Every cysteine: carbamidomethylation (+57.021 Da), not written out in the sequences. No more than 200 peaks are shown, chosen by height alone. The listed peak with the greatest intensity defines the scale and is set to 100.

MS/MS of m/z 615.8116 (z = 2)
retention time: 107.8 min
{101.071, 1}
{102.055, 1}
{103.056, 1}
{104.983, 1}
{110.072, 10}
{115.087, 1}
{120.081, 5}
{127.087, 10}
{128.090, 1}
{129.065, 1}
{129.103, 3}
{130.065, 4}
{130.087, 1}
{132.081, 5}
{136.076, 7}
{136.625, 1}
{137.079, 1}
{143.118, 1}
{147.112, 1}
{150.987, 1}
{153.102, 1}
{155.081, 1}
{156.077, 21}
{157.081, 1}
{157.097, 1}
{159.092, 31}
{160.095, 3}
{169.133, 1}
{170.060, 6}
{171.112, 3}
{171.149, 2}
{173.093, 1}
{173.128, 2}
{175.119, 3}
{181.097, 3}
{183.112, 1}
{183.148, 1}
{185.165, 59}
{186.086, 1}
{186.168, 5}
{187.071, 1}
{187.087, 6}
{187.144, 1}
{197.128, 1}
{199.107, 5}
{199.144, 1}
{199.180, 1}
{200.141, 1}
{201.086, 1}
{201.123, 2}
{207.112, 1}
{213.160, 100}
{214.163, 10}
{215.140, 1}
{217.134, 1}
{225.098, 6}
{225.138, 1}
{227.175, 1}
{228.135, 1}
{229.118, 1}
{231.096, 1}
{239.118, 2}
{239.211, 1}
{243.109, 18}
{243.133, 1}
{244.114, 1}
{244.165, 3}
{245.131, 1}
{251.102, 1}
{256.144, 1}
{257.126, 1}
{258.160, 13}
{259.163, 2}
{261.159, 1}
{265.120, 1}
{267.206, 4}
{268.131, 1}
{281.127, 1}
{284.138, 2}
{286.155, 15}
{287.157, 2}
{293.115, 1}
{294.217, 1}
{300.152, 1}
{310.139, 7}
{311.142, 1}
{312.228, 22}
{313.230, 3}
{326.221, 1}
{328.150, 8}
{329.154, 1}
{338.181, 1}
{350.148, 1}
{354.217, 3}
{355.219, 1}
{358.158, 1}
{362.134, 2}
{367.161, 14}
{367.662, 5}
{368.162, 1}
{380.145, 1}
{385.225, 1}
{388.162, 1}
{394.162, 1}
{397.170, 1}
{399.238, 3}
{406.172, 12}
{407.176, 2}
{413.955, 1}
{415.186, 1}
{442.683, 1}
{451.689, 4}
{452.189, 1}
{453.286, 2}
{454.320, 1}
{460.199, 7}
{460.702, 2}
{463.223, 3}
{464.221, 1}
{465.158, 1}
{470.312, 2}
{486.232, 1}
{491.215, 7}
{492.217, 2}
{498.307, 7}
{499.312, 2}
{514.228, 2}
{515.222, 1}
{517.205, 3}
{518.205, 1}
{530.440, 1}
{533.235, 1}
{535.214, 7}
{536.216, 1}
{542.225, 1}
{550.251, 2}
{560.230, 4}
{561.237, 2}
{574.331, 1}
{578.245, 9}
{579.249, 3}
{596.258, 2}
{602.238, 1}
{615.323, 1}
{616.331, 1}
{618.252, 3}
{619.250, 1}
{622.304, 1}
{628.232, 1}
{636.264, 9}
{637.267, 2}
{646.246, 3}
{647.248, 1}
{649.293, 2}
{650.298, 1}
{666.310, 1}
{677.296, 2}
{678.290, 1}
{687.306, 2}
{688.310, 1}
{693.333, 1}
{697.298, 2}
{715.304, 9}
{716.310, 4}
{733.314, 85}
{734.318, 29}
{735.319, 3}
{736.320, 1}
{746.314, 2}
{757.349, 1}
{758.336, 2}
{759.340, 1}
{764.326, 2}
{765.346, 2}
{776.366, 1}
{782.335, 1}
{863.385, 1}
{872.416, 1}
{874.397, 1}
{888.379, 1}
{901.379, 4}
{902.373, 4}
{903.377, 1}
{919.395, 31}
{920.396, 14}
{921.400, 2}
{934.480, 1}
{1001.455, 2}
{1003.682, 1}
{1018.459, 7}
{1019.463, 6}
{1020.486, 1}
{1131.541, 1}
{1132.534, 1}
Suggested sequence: VLVWPTEYSH
Conf.: 99%
Theoretical neutral mass: 1229.6081 Da
Mass error: +0.5 ppm
Ions assigned:
y1 156.077
y2 243.109
y3 406.172
y4 535.214
y5 636.264
y6 733.314
y6(2+) 367.161
y7 919.395
y7(2+) 460.199
y8 1018.459
y9 1131.541
b2 213.160
b3 312.228
b4 498.307
y2-18 225.098
y3-18 388.162
y4-18 517.205
y5-18 618.252
y6-18 715.304
y6-18(2+) 358.158
y7-18 901.379
b3-18 294.217
a2 185.165
a4 470.312
internal PT-28 171.112
internal PT-18 181.097
internal PT 199.107
internal TE 231.096
internal YS 251.102
internal WP-28 256.144
internal VW-28 258.160
internal EY-28 265.120
internal WP 284.138
internal VW 286.155
internal EY 293.115
internal PTE-18 310.139
internal PTE 328.150
internal EYS-18 362.134
internal EYS 380.145
internal TEY 394.162
internal LVW 399.238
internal PTEY 491.215
internal WPTE 514.228
internal PTEYS 578.245
E immonium 102.055
H immonium 110.072
Y immonium 136.076
W immonium 159.092
Y immonium M+1 137.079
y1 M+1 157.081
W immonium M+1 160.095
a2 M+1 186.168
b2 M+1 214.163
y2 M+1 244.114
internal VW-28 M+1 259.163
internal VW M+1 287.157
internal PTE-18 M+1 311.142
b3 M+1 313.230
internal PTE M+1 329.154
y6(2+) M+1 367.662
y6(2+) M+2 368.162
y3 M+1 407.176
y7(2+) M+1 460.702
internal PTEY M+1 492.217
b4 M+1 499.312
y4-18 M+1 518.205
y4 M+1 536.216
internal PTEYS M+1 579.249
y5-18 M+1 619.250
y5 M+1 637.267
y6-18 M+1 716.310
y6 M+1 734.318
y6 M+2 735.319
y6 M+3 736.320
y7 M+1 920.396
y7 M+2 921.400
y8 M+1 1019.463

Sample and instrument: Biological source: Homo sapiens. Experimental condition: method: Q Exactive, LC-MS/MS. The data were collected using HCD fragmentation.